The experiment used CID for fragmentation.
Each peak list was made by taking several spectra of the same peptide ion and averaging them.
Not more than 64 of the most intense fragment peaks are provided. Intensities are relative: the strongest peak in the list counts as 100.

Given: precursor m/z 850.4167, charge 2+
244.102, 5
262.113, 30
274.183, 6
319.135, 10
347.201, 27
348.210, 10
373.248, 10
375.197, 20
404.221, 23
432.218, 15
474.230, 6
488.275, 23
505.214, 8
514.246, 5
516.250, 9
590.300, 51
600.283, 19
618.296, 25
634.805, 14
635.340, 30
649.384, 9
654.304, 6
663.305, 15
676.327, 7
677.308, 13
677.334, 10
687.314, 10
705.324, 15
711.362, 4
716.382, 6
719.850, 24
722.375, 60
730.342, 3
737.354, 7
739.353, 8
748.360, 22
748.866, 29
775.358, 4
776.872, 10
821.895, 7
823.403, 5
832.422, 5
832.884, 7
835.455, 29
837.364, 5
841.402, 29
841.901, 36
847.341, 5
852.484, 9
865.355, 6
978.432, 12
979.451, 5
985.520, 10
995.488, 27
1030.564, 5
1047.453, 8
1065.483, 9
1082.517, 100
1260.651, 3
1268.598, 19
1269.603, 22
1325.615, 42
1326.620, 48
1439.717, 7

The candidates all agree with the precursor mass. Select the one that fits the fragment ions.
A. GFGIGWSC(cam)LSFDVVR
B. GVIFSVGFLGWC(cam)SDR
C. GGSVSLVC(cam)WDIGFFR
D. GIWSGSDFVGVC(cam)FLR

A
Matched b and y ions by option: 23 for A, 1 for B, 2 for C and 2 for D.

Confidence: very high, 99%
Matched peaks: 1082.517: y_9, 722.375: y_6, 590.300: a_6, 1326.620: y_11 13C, 1325.615: y_11, 841.901: prec-17^2, 262.113: b_3, 635.340: y_5, 748.866: y_13^2 13C, 841.402: prec-18^2, 835.455: y_7, 347.201: a_4, 995.488: y_8, 618.296: b_6, 719.850: y_12^2, 488.275: y_4, 404.221: a_5, 748.360: y_13^2, 1269.603: y_10 13C, 375.197: b_4, 600.283: b_6-18, 1268.598: y_10, 705.324: b_7, 663.305: y_11^2, 432.218: b_5, 634.805: y_10^2, 978.432: b_9, 687.314: b_7-18, 348.210: a_4 13C, 677.334: a_7, 373.248: y_3, 1065.483: b_10, 1047.453: b_10-18, 739.353: y_13-18^2, 821.895: y_14^2, 865.355: b_8, 274.183: y_2, 654.304: y_11-18^2, 847.341: b_8-18, 837.364: a_8, 979.451: b_9 13C, 244.102: b_3-18